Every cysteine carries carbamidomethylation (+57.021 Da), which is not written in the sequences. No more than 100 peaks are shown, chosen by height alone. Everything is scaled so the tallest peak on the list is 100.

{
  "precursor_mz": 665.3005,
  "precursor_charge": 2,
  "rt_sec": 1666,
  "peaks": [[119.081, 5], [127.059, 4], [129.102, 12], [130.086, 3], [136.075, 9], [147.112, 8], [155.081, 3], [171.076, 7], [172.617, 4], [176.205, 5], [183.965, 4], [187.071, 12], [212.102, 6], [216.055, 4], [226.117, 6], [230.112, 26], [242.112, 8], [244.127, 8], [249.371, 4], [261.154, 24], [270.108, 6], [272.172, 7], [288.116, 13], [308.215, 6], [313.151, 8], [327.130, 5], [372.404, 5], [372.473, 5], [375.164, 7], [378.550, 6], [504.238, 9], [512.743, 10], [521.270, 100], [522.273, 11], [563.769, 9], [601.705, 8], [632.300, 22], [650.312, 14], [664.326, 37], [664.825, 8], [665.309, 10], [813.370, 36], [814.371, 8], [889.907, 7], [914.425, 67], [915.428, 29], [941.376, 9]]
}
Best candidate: ADTQTYQ[+0.9840]PYNK
Probability correct: 0.99
Modified residues: deamidation on Q7; Theoretical neutral mass: 1328.5885 Da; Intensity explained: 67%; Bonds covered: 8 of 10; Precursor neutral mass: 1328.586 Da
Assigned peaks: 147.112 = y1 | 261.154 = y2 | 521.270 = y4 | 650.312 = y5 | 813.370 = y6 | 914.425 = y7 | 187.071 = b2 | 288.116 = b3 | 129.102 = y1-18 | 130.086 = y1-17 | 244.127 = y2-17 | 504.238 = y4-17 | 512.743 = y8-18(2+) | 270.108 = b3-18 | 212.102 = TQ-18 internal | 230.112 = TQ internal | 375.164 = PYN internal | 136.075 = Imm-Y | 522.273 = y4 iso1 | 814.371 = y6 iso1 | 915.428 = y7 iso1

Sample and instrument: The analysed material came from Homo sapiens. Peptides were generated by digestion with trypsin. Fragmentation method: HCD.